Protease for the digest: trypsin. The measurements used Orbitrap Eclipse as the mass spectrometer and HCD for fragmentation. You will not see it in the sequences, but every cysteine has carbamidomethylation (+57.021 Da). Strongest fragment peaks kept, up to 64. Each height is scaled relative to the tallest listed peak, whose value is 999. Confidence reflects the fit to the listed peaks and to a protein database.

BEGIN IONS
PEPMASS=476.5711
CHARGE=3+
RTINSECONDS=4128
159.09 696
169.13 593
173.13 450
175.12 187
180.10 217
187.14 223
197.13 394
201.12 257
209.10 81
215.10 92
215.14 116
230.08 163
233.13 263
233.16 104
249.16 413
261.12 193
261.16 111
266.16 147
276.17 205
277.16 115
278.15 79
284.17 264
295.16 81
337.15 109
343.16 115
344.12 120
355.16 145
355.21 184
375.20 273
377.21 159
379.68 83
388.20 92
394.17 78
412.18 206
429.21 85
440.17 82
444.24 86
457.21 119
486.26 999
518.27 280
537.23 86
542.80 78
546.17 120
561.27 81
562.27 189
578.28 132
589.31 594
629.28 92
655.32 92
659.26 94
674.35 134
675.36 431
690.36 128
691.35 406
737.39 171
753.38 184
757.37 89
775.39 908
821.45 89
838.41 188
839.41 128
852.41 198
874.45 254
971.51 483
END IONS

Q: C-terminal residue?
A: K, that is, lysine.

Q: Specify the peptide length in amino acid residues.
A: Length: 13 residues.

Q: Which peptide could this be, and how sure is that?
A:
1) GGNDLPVWAYAHK [almost certain, 99%]

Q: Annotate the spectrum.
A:
y8++	486.26
y6	775.39
imm W	159.09
y5	589.31
int PV-CO	169.13
y8	971.51
int PV	197.13
y4	518.27
y2	284.17
y7	874.45
y3	355.21
int ND	230.08
y2-H2O	266.16
b8	839.41
b4	344.12
b5	457.21
int NDL	343.16
y6++	388.20
b6-NH3	537.23
a5	429.21
y6-NH3++	379.68
b5-NH3	440.17
y5++	295.16
int AH	209.10
y9++	542.80

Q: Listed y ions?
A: y2, y3, y4, y5, y6, y7, y8 and y9.